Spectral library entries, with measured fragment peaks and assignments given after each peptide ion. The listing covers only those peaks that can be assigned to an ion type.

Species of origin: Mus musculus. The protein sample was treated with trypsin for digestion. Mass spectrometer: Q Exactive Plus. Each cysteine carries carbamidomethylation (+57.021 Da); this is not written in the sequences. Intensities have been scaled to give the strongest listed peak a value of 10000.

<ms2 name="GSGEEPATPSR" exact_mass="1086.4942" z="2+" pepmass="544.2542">
<mz>84.045 102.055 127.050 145.060 159.076 175.118 184.071 187.071 274.102 298.100 313.113 314.674 316.113 331.123 342.176 359.203 442.156 460.252 531.286 610.331 628.339 739.378 757.381</mz>
<intensity>762 914 425 820 543 1185 945 2360 500 581 845 1412 959 583 426 2284 451 531 674 462 10000 541 1724</intensity>
<label>"E-H2O immonium" "E immonium" "b(2)-H2O+" "b(2)+" "int(GE-CO)" "y(1)+" "b(3)-H2O+" "int(GE)" "int(SGE)" "int(GEE-H2O)" "b(4)-H2O+" "y(6)++" "int(GEE)" "b(4)+" "y(3)-NH3+" "y(3)+" "b(5)-H2O+" "y(4)+" "y(5)+" "y(6)-H2O+" "y(6)+" "y(7)-H2O+" "y(7)+"</label>
</ms2>
Confidence: 0.99

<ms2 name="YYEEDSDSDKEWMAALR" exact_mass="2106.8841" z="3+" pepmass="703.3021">
<mz>159.091 175.118 299.138 327.133 430.276 551.278 561.313 747.395 762.339 818.356 876.438 882.382 891.390 891.893 972.908 973.413</mz>
<intensity>1270 3550 10000 1313 2365 810 3611 4099 837 1058 3760 2250 1272 2423 934 1328</intensity>
<label>"W immonium" "y(1)+" "a(2)+" "b(2)+" "y(4)+" "y(9)-H2O++" "y(5)+" "y(6)+" "y(13)++" "y(14)-NH3++" "y(7)+" "y(15)-H2O++" "y(15)++" "y(15)++ 13C" "y(16)++" "y(16)++ 13C"</label>
</ms2>
Confidence: 0.99

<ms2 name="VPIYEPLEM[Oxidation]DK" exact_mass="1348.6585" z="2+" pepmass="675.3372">
<mz>129.102 130.086 136.075 147.112 169.133 197.128 374.205 503.247 625.796 684.351 748.351 877.395 976.457 1040.452 1153.532</mz>
<intensity>6808 2115 2090 3663 3484 5849 2135 2241 1913 4491 10000 1868 4458 6804 1874</intensity>
<label>"y(1)-H2O+" "y(1)-NH3+" "Y immonium" "y(1)+" "a(2)+" "b(2)+" "int(PIY)" "int(PIYE)" "y(10)++" "y(6)-CH4SO+" "y(6)+" "y(7)+" "y(8)-CH4SO+" "y(8)+" "y(9)+"</label>
</ms2>
Confidence: 0.99

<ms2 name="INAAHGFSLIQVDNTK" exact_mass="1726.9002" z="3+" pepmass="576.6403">
<mz>120.081 129.102 130.086 147.112 183.112 186.087 200.139 201.123 228.133 242.149 248.160 299.171 343.676 362.203 460.202 477.227 507.266 564.283 679.854 686.348 687.332 704.357 711.354 780.376 798.385 817.443 893.464 911.471</mz>
<intensity>7409 7105 3401 5800 3052 2181 1231 2573 2315 2343 2601 2128 2870 4330 1255 7057 2573 1964 1205 4172 10000 10000 3207 8024 6599 3719 6194 6257</intensity>
<label>"F immonium" "y(1)-H2O+" "y(1)-NH3+" "y(1)+" "int(SL-H2O)" "int(NA)" "a(2)+" "int(SL)" "b(2)+" "int(IQ)" "y(2)+" "b(3)+" "y(6)-H2O++" "y(3)+" "y(4)-NH3+" "y(4)+" "b(5)+" "b(6)+" "y(12)++" "y(6)-H2O+" "y(6)-NH3+" "y(6)+" "b(7)+" "b(8)-H2O+" "b(8)+" "y(7)+" "b(9)-H2O+" "b(9)+"</label>
</ms2>
Confidence: 0.99

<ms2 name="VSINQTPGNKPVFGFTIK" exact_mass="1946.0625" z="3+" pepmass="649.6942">
<mz>147.113 159.113 169.133 173.128 187.108 197.129 199.107 201.123 228.134 230.114 243.109 260.196 269.124 282.181 361.243 397.218 565.333 652.870 703.394 712.397 758.914 815.935 824.445 880.992 908.524 1207.679 1304.734</mz>
<intensity>3315 2708 1561 3438 3760 742 1273 1611 1798 717 5454 805 2256 1632 741 2374 1929 8545 1874 2446 674 1373 2474 790 10000 778 6758</intensity>
<label>"y(1)+" "a(2)+" "int(PV-CO)" "int(SI-CO)" "b(2)+" "int(PV)" "int(TP)" "int(SI)" "int(IN)" "int(QT)" "int(NQ)" "y(2)+" "int(PGN)" "b(3)-H2O+" "y(3)+" "int(PGNK)" "y(5)+" "y(12)++" "y(13)++" "y(6)+" "y(14)-NH3++" "y(15)-NH3++" "y(15)++" "y(16)++" "y(8)+" "y(11)+" "y(12)+"</label>
</ms2>
Confidence: 0.99